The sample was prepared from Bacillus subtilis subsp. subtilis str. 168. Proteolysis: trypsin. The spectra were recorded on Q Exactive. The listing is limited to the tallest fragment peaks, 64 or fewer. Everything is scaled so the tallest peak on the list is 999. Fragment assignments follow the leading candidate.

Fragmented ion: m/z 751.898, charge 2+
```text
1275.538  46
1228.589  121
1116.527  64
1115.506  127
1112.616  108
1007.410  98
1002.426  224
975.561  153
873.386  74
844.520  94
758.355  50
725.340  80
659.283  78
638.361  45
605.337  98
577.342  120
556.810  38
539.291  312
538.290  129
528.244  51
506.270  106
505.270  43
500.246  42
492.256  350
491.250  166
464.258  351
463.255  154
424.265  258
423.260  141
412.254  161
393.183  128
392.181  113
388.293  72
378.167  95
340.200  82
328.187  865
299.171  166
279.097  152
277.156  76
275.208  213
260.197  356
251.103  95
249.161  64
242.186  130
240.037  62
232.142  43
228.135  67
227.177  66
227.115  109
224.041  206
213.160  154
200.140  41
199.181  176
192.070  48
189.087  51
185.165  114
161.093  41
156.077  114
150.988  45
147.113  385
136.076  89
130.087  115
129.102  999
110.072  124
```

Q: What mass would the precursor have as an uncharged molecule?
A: Subtract 1.00728 from the m/z and multiply the result by 2: 1501.781 Da.

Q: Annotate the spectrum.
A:
- y1, 147.113
- y2, 275.208
- y3, 388.293
- y7, 844.520
- y8, 975.561
- y9, 1112.616
- y9++, 556.810
- b2, 189.087
- b5, 528.244
- b6, 659.283
- b7, 758.355
- b8, 873.386
- b9, 1002.426
- b10, 1115.506
- b11, 1228.589
- y1-H2O, 129.102
- y1-NH3, 130.087
- a2, 161.093
- a5, 500.246
- imm. H, 110.072

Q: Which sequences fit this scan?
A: TSTTHMVDEILKK - 99%